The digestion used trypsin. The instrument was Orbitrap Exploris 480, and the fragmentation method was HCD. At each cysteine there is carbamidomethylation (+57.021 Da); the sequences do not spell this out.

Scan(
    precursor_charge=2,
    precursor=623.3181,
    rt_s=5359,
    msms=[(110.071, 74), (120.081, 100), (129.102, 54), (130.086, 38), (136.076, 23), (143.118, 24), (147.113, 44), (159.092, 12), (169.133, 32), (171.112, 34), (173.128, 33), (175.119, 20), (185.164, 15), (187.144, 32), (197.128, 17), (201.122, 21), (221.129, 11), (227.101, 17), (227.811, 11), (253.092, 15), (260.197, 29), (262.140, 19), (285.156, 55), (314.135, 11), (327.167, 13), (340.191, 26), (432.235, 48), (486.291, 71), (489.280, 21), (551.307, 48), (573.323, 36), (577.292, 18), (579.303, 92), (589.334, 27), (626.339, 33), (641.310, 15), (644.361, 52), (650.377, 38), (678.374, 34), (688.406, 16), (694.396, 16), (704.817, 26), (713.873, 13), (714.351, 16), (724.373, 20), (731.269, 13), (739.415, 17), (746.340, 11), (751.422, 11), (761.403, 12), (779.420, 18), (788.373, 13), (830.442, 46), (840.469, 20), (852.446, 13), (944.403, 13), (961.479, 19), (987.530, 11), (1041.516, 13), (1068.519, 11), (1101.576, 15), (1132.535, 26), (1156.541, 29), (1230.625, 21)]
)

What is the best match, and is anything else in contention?
1. IGNMWASPELK (almost certain)

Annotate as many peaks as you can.
129.102 = y1-H2O; 130.086 = y1-NH3; 143.118 = a2; 147.113 = y1; 159.092 = imm(W); 171.112 = b2; 260.197 = y2; 285.156 = b3; 314.135 = SPE internal; 486.291 = y4; 573.323 = y5; 644.361 = y6; 830.442 = y7; 961.479 = y8; 1132.535 = y10
Probably co-isolated: VASSVPVENFTIHGGLSR, 3+, precursor 624.00. Ions: 175.119 = y1; 489.280 = y5; 626.339 = y6; 739.415 = y7; 840.469 = y8; 987.530 = y9; 1101.576 = y10; 1230.625 = y11